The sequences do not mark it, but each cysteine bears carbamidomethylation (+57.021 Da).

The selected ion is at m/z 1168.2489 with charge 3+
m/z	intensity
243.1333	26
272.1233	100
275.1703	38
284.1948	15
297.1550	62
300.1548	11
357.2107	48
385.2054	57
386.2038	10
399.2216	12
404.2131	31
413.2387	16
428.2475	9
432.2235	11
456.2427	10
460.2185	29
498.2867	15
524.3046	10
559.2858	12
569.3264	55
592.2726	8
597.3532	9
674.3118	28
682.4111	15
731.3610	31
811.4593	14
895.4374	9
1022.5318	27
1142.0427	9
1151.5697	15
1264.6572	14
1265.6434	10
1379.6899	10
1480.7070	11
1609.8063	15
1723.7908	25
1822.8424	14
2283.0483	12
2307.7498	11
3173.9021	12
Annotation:
ion	m/z
y3	275.1703
y4	404.2131
y7	731.3610
y9	1022.5318
y10	1151.5697
y11	1264.6572
y12	1379.6899
y13	1480.7070
y15	1723.7908
y20	2283.0483
y20^2	1142.0427
b3	272.1233
b4	385.2054
b5	498.2867
b6	569.3264
b7	682.4111
b8	811.4593
y4-H2O	386.2038
a4	357.2107
int. LE	243.1333
int. GIL	284.1948
int. VEA	300.1548
int. ALEV	413.2387
Matches:
#1 DVGILALEVYFPAQ[+0.9840]YVDQTDLEKYNNVEAGK: 45%
#2 DVGILALEVYFPAQYVDQTDLEKYNNVEAGK picked at isotope +1: 45%
#3 DVGILALEVYFPAQYVDQ[+0.9840]TDLEKYNNVEAGK: 5%
Taxon: Homo sapiens

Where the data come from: The biological material was derived from Homo sapiens. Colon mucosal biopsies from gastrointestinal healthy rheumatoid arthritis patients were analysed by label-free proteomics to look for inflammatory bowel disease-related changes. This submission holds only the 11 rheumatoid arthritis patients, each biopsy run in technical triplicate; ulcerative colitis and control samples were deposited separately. Experimental condition: material: colon mucosa biopsy; clinical group: rheumatoid arthritis, gastrointestinal healthy; method: label-free LC-MS/MS, Q Exactive Plus, positive DDA. Proteins were proteolysed with trypsin. The peptide ions were fragmented by HCD.